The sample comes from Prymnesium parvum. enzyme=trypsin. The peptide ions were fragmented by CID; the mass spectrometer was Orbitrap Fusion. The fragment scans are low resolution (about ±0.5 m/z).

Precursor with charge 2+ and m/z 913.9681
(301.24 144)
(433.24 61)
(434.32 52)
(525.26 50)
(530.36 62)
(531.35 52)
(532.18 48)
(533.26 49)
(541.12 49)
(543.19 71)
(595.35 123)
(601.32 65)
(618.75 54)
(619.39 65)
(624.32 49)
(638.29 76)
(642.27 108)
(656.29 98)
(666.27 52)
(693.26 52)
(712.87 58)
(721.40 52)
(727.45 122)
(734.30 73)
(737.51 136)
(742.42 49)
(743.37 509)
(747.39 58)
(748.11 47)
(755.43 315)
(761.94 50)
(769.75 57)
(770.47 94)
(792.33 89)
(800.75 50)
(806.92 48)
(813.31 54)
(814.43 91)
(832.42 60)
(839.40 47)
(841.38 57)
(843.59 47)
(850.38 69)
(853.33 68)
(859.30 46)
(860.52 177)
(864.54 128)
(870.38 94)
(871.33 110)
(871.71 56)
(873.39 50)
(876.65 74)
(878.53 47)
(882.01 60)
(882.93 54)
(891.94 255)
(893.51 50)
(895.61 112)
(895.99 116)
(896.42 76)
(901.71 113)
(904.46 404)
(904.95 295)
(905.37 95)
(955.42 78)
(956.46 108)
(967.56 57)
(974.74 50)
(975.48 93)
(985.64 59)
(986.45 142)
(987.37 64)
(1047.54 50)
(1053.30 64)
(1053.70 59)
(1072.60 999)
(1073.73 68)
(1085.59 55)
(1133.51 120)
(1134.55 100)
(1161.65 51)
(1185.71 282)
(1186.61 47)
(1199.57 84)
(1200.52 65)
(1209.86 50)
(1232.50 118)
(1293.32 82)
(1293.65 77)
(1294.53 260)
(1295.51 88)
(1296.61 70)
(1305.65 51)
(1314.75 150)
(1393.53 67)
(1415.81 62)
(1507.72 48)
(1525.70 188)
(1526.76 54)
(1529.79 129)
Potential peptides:
  VPTGGTELPDLETAEGLK | near certain, 99%
Matched intensity: 32%; Bond coverage: 9 of 17; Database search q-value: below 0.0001; Observed mass: 1825.922 Da; Residues whose order the peaks leave open: P2-T3, E12-K18
Fragment ions: y6-NH3 (601.32); b7-H2O (624.32); b7 (642.27); a8 (727.45); b8-H2O (737.51); y7 (747.39); b8 (755.43); y8 (860.52); y17^2 (864.54); parent-H2O^2 (904.95); b10 (967.56); y9 (975.48); y10 (1072.60); y10 M+1 (1073.73); y11 (1185.71); y11 M+1 (1186.61); y12 (1314.75); y13 (1415.81); y15 (1529.79)